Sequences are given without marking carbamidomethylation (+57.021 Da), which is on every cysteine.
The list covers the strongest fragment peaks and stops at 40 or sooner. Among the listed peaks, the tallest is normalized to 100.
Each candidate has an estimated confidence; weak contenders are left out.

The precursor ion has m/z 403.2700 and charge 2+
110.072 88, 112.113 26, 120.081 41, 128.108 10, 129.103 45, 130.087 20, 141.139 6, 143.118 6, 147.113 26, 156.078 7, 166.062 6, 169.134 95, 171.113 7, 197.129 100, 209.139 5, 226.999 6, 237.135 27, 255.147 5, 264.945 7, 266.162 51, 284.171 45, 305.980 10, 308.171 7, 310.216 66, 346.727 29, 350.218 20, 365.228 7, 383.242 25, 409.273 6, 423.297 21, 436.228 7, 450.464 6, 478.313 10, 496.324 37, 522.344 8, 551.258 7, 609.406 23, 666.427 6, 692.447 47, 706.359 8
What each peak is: imm(H) = 110.072 | a1+ = 112.113 | y1-H2O+ = 129.103 | y1-NH3+ = 130.087 | internal GL-CO = 143.118 | y1+ = 147.113 | a2+ = 169.134 | internal GL = 171.113 | b2+ = 197.129 | internal VH-CO = 209.139 | internal VH = 237.135 | y2-H2O+ = 266.162 | y2+ = 284.171 | b3+ = 310.216 | internal IVH = 350.218 | y3-H2O+ = 365.228 | y3+ = 383.242 | b4+ = 423.297 | y4-H2O+ = 478.313 | y4+ = 496.324 | y5+ = 609.406 | y6+ = 666.427
Proposed peptide: (+26.02)-IGLIVHK, speculative
Observed mass: 804.525 Da

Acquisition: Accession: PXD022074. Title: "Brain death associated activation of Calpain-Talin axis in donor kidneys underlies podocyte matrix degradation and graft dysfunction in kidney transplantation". Sample source (organism): Homo sapiens. Digested with trypsin. Mass spectrometer: Q Exactive HF.